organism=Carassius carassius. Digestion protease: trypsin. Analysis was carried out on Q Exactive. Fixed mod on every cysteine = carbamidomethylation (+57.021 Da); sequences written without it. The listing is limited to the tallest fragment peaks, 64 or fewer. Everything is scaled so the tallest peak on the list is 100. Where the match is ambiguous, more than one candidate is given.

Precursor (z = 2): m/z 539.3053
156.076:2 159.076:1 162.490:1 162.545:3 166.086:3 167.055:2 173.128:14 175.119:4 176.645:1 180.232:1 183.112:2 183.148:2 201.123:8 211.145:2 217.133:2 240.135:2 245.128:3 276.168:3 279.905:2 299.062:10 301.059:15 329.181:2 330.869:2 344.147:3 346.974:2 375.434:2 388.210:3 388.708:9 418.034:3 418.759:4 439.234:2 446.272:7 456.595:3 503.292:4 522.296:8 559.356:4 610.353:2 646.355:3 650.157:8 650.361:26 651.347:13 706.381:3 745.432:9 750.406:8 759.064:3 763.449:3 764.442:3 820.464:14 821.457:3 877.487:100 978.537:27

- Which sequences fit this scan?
  VTGGLFNLTR
Estimated confidence: confident, 99%

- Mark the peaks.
  159.076 is int. TG, 173.128 is a2+, 175.119 is y1+, 183.112 is b2-H2O+, 201.123 is b2+, 240.135 is b3-H2O+, 276.168 is y2+, 329.181 is int. NLT, 503.292 is y4+, 650.361 is y5+, 745.432 is y6-H2O+, 763.449 is y6+, 820.464 is y7+, 877.487 is y8+, 978.537 is y9+

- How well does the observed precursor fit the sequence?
  That is an error of -1.7 ppm, since the calculated m/z is 539.3062.

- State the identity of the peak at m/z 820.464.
  m/z 820.464 is assigned as y7+, that is, the last 7 residues (GLFNLTR), charge 1+.

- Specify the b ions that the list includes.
  b2.

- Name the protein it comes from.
  Transmembrane protein 263-B-like (LOC113066809, A0A6P6ME59, Carassius auratus), residues 50 to 59 (other genes whose proteins hold it: 1).